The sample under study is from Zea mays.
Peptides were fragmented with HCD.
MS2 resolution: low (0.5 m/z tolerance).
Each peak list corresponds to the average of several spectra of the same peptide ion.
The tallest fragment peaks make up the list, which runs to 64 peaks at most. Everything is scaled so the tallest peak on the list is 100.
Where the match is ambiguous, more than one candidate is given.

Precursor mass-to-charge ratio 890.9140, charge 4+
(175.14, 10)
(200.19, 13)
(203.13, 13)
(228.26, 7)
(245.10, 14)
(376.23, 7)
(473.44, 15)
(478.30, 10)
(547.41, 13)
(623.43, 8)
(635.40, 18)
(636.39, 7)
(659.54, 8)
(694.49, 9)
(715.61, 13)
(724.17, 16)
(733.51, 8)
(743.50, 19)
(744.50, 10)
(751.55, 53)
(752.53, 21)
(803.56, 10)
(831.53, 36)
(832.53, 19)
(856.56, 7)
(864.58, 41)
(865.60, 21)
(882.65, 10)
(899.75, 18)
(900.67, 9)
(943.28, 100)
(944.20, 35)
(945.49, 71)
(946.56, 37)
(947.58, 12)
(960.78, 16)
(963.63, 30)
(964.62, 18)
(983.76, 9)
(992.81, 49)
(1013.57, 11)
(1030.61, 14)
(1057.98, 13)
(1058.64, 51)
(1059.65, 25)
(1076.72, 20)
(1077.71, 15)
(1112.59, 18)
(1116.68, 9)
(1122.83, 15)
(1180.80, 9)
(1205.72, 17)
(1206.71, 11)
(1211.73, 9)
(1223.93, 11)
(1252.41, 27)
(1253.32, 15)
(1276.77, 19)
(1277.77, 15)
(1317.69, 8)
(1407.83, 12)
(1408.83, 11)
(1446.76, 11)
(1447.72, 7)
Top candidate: SDFREPVNIGSDEMVSM[Oxidation]NEMAEIVLGFEDRK
ID confidence: 75%
Alternative assignments: SDFREPVNIGSDEMVSMNEM[Oxidation]AEIVLGFEDRK - 20%
Same sequence; the site is what is uncertain.
Assigned peaks (best match): a2 (175.14) | b2 (203.13) | y6++ (376.23) | b8++ (473.44) | a4 (478.30) | y4 (547.41) | b5 (635.40) | b5 iso1 (636.39) | b12++ (659.54) | y5 (694.49) | b13++ (724.17) | y6-H2O (733.51) | y6 (751.55) | y6 iso1 (752.53) | b7 (831.53) | b7 iso1 (832.53) | y7 (864.58) | y7 iso1 (865.60) | b16++ (882.65) | y15++ (899.75) | y16++ (943.28) | b8 (945.49) | b8 iso1 (946.56) | y8 (963.63) | y8 iso1 (964.62) | y17-H2O++ (983.76) | y17++ (992.81) | a9 (1030.61) | y18++ (1057.98) | b9 (1058.64) | y9 (1076.72) | y19++ (1122.83) | y10 (1205.72) | y10 iso1 (1206.71) | y21++ (1223.93) | y22++ (1252.41) | y11 (1276.77) | y11 iso1 (1277.77) | b12 (1317.69) | y12 (1407.83) | y12 iso1 (1408.83) | b13 (1446.76) | b13 iso1 (1447.72)